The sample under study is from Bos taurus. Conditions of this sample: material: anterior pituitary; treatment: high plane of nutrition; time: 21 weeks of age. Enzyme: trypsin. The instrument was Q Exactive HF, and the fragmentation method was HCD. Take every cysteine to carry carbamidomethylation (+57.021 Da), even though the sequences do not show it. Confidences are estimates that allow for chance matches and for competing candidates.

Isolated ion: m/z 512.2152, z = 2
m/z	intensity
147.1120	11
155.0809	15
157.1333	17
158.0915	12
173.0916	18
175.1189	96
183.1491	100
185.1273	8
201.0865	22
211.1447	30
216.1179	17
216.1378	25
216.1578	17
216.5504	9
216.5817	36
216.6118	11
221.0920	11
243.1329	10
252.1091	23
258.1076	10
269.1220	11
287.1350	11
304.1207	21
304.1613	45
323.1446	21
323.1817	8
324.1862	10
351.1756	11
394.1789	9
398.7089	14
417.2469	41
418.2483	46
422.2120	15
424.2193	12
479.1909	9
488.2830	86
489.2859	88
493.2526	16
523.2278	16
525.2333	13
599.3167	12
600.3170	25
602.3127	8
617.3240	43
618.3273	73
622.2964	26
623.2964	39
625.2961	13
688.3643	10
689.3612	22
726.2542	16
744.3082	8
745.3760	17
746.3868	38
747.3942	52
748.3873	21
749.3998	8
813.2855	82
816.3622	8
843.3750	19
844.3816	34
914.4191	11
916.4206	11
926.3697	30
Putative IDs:
  PLSSCCGDK (fair)
Annotated peaks: 147.11 y1, 183.15 a2, 211.14 b2, 479.19 y4, 726.25 y6, 813.29 y7, 926.37 y8